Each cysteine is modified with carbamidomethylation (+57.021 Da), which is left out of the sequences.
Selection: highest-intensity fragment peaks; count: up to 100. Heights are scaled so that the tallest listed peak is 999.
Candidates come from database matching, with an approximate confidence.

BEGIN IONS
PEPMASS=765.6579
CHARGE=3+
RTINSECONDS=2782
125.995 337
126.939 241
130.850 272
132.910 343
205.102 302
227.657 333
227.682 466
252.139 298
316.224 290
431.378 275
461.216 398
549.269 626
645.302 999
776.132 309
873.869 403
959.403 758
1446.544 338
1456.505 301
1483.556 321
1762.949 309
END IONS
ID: SGYQLPLCQECPGCPSPCGK
Reliability: 60%
Neutral mass: 2293.952 Da
Annotated peaks:
461.216 y4
549.269 b5
645.302 y6
873.869 y15^2+
959.403 y9

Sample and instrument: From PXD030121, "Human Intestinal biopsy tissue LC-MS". Sample from Homo sapiens. Proteomic analysis of colon biopsy tissue from ulcerative colitis patients, comparing responders and non-responders to infliximab, and severe versus mild disease without infliximab history. The aim is to identify candidate drug targets and predictors of non-response to infliximab. Experimental condition: material: colon biopsy tissue; clinical group: severe ulcerative colitis; treatment: none (no infliximab history). The sample was digested using trypsin. The peptide ions were fragmented by HCD; the mass spectrometer was Orbitrap Exploris 480.